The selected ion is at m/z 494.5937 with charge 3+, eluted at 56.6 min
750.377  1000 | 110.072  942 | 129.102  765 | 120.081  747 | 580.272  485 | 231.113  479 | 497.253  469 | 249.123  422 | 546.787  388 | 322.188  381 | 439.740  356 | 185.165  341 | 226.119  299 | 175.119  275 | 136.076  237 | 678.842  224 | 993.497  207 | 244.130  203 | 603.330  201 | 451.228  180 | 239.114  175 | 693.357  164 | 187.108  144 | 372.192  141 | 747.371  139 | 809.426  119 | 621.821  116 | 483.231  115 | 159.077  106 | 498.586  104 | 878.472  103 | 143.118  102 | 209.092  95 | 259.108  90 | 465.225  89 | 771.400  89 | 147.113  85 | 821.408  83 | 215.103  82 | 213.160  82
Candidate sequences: {"EFLVDKGIEEFR": "firm"}
PTMs: none; Monoisotopic mass: 1480.7562 Da; Precursor mass error: +2.1 ppm; Cleavages seen: 10 of 11; Residues the ladder does not order: E1-F2
Annotated peaks: {"175.119": "y1", "322.188": "y2", "451.228": "y3", "226.119": "y3 2+", "580.272": "y4", "693.357": "y5", "750.377": "y6", "878.472": "y7", "439.740": "y7 2+", "993.497": "y8", "497.253": "y8 2+", "546.787": "y9 2+", "603.330": "y10 2+", "259.108": "b2-H2O", "372.192": "b3-H2O", "771.400": "b7-H2O", "249.123": "a2", "185.165": "internal LV-CO", "187.108": "internal VD-CO", "213.160": "internal LV", "215.103": "internal VD", "244.130": "internal DK", "120.081": "immonium F"}

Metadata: Derived from Maribacter sp. MAR_2009_72. Enzymatic digestion was performed using trypsin. Acquired on Q Exactive HF with HCD.